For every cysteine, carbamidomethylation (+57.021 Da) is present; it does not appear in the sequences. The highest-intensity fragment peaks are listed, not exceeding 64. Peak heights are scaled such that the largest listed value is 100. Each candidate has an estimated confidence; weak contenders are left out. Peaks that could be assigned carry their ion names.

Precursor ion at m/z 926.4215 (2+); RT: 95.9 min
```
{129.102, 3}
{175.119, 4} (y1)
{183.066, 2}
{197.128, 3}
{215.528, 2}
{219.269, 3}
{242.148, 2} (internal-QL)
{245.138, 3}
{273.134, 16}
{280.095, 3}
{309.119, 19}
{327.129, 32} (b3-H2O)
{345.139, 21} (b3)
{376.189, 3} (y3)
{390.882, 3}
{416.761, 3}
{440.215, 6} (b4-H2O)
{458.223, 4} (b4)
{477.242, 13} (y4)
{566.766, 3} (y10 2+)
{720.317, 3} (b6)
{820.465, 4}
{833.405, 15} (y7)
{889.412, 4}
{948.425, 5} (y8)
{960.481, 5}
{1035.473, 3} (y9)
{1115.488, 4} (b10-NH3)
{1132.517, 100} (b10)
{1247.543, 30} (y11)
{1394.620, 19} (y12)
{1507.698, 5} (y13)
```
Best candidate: ESQLFDPSDLQDTSNR
Confidence in the match: 0.99
Molecular formula: C76H118N22O32; Calculated monoisotopic mass: 1850.8282 Da; Share of listed intensity explained: 79%; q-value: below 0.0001; Measured neutral mass: 1850.828 Da

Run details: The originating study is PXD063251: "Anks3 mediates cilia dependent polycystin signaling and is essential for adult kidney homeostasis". Species: Mus musculus. The study asks how Anks3 mediates cilia-dependent polycystin signaling in the kidney. Anks3 was immunoprecipitated from primary kidney cell cultures of an inducible Pkd1 conditional mouse line, with (Pkd1 knockout) or without (wild type) in vitro doxycycline induction, three mice each. The Anks3 interactors and phosphorylation changes were compared by label-free proteomics. The enzyme used for digestion was trypsin. Measured on Q Exactive Plus.